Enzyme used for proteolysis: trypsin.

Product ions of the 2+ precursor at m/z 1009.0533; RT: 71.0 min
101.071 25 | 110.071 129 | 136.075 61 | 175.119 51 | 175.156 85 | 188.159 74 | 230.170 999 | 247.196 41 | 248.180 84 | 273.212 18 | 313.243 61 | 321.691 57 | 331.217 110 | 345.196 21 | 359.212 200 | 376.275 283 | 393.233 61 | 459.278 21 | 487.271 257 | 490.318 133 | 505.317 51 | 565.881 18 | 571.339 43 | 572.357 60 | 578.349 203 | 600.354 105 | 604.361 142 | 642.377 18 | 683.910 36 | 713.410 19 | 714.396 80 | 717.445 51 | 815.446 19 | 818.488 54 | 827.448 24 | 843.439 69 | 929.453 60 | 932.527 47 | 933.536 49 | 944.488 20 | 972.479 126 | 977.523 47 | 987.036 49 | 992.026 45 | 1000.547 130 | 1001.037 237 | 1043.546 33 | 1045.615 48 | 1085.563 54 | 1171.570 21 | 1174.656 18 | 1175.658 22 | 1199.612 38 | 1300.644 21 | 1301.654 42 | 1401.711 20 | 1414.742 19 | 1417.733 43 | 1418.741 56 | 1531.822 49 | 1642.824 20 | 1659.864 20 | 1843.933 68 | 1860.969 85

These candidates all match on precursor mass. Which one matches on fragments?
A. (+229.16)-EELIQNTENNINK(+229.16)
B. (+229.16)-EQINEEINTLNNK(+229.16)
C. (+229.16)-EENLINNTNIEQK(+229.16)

Candidate B: (+229.16)-EQINEEINTLNNK(+229.16). The number of matched b and y ions is 5 for A, 18 for B and 2 for C.

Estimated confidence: 0.99
Ions assigned: imm(Q) at 101.07; intact tag at 230.17; a1 at 331.22; b1 at 359.21; y1 at 376.28; a2 at 459.28; b2 at 487.27; y2 at 490.32; a3 at 572.36; b3 at 600.35; y3 at 604.36; b4 at 714.40; y4 at 717.45; a5 at 815.45; y5 at 818.49; b5 at 843.44; y6 at 932.53; y6 isotope at 933.54; a6 at 944.49; b6 at 972.48; prec-NH3^2 at 1000.55; y7 at 1045.62; b7 at 1085.56; y8 at 1174.66; y8 isotope at 1175.66; b8 at 1199.61; b9 at 1300.64; y10 at 1417.73; y10 isotope at 1418.74